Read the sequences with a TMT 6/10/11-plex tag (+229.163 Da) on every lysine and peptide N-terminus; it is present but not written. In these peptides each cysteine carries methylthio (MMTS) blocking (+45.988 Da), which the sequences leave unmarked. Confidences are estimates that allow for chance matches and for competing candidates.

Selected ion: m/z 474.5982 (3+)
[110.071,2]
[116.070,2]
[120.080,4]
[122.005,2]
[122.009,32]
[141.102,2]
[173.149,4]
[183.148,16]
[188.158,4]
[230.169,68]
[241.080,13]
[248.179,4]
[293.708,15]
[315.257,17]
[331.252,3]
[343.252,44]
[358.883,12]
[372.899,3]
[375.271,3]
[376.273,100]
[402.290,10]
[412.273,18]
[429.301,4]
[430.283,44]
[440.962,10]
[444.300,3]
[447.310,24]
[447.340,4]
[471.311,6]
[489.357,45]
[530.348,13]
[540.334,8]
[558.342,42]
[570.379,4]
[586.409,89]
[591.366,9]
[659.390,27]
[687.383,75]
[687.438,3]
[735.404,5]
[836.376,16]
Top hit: LSQECPIK
ID confidence: 0.99
Formula: C56[13C]8H110N12[15N]2O17S2 | Error: -6.8 ppm | Observed mass: 1420.773 Da
Labelled peaks: {"whole tag": 230.169, "y(3)^2": 293.708, "a(1)": 315.257, "b(1)": 343.252, "y(1)": 376.273, "a(2)": 402.290, "b(2)-H2O": 412.273, "b(2)": 430.283, "y(2)": 489.357, "a(3)": 530.348, "b(3)-H2O": 540.334, "b(3)": 558.342, "y(3)": 586.409, "a(4)": 659.390, "b(4)": 687.383, "y(4)": 735.404, "b(5)": 836.376}

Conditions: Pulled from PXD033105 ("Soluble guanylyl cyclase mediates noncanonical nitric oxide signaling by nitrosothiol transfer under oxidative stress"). Species in the dataset: Mus musculus and Rattus norvegicus. The protease here was trypsin. Mass spectrometer used: Q Exactive HF.